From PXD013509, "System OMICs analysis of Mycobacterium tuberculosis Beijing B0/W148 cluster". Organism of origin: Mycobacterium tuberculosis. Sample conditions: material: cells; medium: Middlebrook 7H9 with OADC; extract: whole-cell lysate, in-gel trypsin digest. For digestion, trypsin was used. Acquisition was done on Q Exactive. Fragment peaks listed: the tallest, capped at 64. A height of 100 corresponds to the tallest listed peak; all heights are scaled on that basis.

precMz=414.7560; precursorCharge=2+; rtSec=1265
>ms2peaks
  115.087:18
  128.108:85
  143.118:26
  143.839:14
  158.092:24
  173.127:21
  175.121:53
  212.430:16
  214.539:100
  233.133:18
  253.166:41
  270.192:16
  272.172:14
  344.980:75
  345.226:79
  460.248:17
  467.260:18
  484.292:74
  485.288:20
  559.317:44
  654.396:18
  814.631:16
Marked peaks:
175.12,y1
345.23,y3
460.25,y4
559.32,y5
270.19,b2
484.29,b4
654.40,b6
158.09,y1-NH3
253.17,b2-NH3
467.26,b4-NH3
Best hit: LRVDLGR
Confidence: 0.99
Runners-up: none close
Formula: C35H65N13O10 | Monoisotopic mass: 827.4977 Da | Mass error: -0.3 ppm | Matched intensity: 47% | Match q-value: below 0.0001 | Source protein: Uncharacterized protein Rv3127 (Rv3127, P9WL07) | Position in protein: 203-209 | Residues whose order the peaks leave open: L1-R2, L5-G6